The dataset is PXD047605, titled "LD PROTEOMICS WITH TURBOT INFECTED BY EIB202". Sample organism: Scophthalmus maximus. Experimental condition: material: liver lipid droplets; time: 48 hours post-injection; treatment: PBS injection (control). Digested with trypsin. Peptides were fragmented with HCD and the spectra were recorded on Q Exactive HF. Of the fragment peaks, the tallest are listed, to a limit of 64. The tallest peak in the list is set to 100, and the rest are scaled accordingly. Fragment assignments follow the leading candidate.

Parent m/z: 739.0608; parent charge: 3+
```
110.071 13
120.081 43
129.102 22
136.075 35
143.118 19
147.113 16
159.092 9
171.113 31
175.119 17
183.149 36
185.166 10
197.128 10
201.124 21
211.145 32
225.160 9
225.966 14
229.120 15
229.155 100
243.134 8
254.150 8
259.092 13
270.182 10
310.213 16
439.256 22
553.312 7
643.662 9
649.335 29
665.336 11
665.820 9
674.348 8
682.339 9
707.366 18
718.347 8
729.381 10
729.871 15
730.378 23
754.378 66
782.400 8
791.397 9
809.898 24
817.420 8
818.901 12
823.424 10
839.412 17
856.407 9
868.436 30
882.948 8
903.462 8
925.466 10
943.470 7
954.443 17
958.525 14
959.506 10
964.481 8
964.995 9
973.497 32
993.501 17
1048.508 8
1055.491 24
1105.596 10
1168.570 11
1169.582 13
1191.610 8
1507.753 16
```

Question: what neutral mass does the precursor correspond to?
The expression (m/z − 1.00728) × 3 evaluates to 2214.161 Da.

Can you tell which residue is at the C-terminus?
Arginine, i.e. R.

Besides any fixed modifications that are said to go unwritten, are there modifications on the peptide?
Negative.

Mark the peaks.
110.071: imm. H, 143.118: a2, 171.113: b2, 175.119: y1, 270.182: b3, 310.213: int(LVP), 439.256: int(PIVE), 649.335: y17^3, 754.378: y13^2, 782.400: y6, 809.898: y14-H2O^2, 818.901: y14^2, 839.412: y7, 868.436: y15^2, 954.443: y8, 964.995: y17-NH3^2, 973.497: y17^2, 1055.491: y9, 1168.570: y10, 1169.582: y10 isotope, 1507.753: y13

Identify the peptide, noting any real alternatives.
GLVPIVEPEILTDGNHDLQR (0.99)